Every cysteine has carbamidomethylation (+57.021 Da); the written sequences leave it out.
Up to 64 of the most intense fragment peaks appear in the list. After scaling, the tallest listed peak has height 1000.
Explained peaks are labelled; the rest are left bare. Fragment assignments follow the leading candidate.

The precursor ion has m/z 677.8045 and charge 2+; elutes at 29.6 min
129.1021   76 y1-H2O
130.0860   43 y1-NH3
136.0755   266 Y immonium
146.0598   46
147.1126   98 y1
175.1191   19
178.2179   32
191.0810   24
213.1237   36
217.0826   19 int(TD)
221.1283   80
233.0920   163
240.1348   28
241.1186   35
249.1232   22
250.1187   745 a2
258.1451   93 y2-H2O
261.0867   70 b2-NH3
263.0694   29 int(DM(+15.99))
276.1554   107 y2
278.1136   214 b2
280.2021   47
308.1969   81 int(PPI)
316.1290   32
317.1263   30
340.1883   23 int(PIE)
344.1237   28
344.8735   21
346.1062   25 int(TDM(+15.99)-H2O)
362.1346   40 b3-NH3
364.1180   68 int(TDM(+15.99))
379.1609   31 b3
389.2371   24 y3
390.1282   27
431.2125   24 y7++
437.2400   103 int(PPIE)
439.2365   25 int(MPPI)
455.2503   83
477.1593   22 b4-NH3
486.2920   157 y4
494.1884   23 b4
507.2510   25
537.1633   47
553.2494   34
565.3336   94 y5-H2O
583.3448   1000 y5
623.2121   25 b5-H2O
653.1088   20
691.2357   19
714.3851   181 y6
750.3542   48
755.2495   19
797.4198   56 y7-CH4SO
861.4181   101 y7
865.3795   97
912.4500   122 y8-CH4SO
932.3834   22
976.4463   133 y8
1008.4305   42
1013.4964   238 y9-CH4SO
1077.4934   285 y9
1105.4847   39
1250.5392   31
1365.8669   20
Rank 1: NYTDM(+15.99)MPPIEK
Assignment confidence: 99%
Competing matches: nothing close
PTMs: oxidation on M5 | Formula: C58H91N13O20S2 | Theoretical neutral mass: 1353.5945 Da | Mass error: -0.0 ppm | Share of listed intensity explained: 79% | Bond coverage: 9 of 10 | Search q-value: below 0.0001 | Protein match: Uncharacterized protein (Fjoh_2059, A5FI83) | Position in protein: 1215-1225

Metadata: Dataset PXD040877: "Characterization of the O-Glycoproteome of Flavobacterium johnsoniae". The origin of the sample is Flavobacterium johnsoniae UW101. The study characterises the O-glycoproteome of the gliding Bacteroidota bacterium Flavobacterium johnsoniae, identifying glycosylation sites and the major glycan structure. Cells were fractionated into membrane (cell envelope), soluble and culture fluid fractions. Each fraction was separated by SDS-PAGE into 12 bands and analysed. Experimental condition: strain: UW101; extract: SDS-PAGE gel bands, trypsin digest. The protease here was trypsin. For these measurements the instrument was Orbitrap Fusion Lumos.